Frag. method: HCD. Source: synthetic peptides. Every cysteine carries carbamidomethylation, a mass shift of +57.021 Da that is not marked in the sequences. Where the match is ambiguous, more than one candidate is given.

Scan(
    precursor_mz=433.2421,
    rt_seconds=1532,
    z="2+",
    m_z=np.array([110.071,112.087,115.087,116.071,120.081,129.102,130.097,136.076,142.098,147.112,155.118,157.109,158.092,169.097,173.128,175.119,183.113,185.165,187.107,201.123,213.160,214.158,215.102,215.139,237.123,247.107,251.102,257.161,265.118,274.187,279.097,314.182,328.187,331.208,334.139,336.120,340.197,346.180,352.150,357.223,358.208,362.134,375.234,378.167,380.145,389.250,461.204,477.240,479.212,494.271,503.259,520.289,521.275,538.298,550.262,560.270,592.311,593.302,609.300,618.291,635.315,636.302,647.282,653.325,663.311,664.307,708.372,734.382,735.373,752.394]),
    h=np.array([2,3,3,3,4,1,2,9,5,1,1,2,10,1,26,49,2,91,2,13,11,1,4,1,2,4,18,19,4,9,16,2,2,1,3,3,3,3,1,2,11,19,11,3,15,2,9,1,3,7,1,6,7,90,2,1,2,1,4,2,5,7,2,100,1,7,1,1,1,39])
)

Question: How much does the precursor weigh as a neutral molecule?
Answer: A neutral mass of 864.470 Da follows from (m/z − 1.00728) × 2.

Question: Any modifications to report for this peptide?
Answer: No reportable modification.

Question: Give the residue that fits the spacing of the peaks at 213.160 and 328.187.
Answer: Gap: 115.027 | Match: aspartate (D) | Residue mass: 115.027

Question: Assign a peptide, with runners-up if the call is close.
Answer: IVDYTVR (firm)

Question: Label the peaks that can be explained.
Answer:
175.119  y1
274.187  y2
375.234  y3
538.298  y4
653.325  y5
752.394  y6
213.160  b2
328.187  b3
157.109  y1-H2O
158.092  y1-NH3
257.161  y2-NH3
357.223  y3-H2O
358.208  y3-NH3
520.289  y4-H2O
521.275  y4-NH3
635.315  y5-H2O
636.302  y5-NH3
734.382  y6-H2O
735.373  y6-NH3
185.165  a2
173.128  int TV-CO
183.113  int TV-H2O
187.107  int VD-CO
201.123  int TV
215.102  int VD
237.123  int YT-CO
247.107  int YT-H2O
251.102  int DY-CO
265.118  int YT
279.097  int DY
362.134  int DYT-H2O
378.167  int VDY
380.145  int DYT
479.212  int VDYT
112.087  imm. R-NH3
136.076  imm. Y

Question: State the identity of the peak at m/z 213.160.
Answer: m/z 213.160: b2, the first 2 residues (IV), charge 1+.

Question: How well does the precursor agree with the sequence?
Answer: Error in ppm: -1.0 (calculated m/z 433.2425).

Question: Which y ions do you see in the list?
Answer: y1, y2, y3, y4, y5 and y6.

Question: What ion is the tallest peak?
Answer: m/z 653.325: y5, the last 5 residues (DYTVR), charge 1+.